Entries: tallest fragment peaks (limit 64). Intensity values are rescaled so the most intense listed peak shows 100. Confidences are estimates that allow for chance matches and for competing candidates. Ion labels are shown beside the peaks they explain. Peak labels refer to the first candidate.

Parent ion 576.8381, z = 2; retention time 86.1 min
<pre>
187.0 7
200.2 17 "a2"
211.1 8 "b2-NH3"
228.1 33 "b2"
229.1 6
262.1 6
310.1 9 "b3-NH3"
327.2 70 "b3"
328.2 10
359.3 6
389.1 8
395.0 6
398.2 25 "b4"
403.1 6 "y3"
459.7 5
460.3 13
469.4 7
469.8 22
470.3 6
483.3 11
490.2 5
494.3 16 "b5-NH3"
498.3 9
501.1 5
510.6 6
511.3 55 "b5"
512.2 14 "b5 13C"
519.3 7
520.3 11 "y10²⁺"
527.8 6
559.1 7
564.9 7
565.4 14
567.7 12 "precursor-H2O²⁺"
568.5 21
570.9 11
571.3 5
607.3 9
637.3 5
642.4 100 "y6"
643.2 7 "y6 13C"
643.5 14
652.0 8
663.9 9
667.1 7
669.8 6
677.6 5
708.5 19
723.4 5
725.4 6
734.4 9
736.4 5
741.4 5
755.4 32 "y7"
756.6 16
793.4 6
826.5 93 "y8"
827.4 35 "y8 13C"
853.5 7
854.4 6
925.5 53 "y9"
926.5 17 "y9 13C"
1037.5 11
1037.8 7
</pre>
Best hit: NLVALPAALDR
Reliability: 0.99
PTMs: none | Elemental formula: C51H89N15O15 | Mass error: -4.0 ppm | Backbone bonds with an ion: 6 of 10 | Residues whose order the peaks leave open: P6-A8, L9-R11

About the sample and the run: Biological source: Prymnesium parvum. Sample conditions: strain: 12B1; material: lyophilized cell pellet; extract: tryptic peptides (urea/SDS lysate). Proteolysis was carried out with trypsin. Fragment spectra were generated by CID and measured on Orbitrap Fusion. The fragment scans are low resolution (about ±0.5 m/z).